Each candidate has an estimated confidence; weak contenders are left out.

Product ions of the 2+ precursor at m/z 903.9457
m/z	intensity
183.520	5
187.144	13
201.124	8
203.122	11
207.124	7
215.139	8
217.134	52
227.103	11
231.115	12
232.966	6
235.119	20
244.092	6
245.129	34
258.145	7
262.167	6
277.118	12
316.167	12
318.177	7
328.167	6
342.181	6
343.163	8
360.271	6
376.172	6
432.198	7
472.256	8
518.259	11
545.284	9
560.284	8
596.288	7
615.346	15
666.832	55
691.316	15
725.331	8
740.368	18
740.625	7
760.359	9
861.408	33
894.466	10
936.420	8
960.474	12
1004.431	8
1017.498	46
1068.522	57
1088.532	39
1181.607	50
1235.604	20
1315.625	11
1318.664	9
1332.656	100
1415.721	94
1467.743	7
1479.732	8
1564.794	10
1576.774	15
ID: VMPFPFAGVTNQQNEK 99%
PTMs: none
Mass error: -0.1 ppm
Cleavages seen: 10 of 15
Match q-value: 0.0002
Taxon: Saccharomyces cerevisiae
Observed mass: 1805.877 Da
Labelled peaks: 518.259 y4, 760.359 y6, 861.408 y7, 960.474 y8, 1017.498 y9, 1088.532 y10, 1235.604 y11, 1332.656 y12, 666.832 y12^2+, 1479.732 y13, 740.368 y13^2+, 1576.774 y14, 231.115 b2, 328.167 b3, 258.145 y2-H2O, 1315.625 y12-NH3, 203.122 a2, 201.124 internal-VT, 217.134 internal-PF-CO, 244.092 internal-NE, 245.129 internal-PF, 316.167 internal-PFA, 342.181 internal-PFP, 376.172 internal-MPF, 472.256 internal-PFAGV, 560.284 internal-PFPFA

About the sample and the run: The sample comes from Saccharomyces cerevisiae. Sample details: material: affinity pull-down eluate. enzyme=trypsin. The instrument used was Orbitrap Fusion Lumos. Note that fragments of known charge are reported as if singly charged.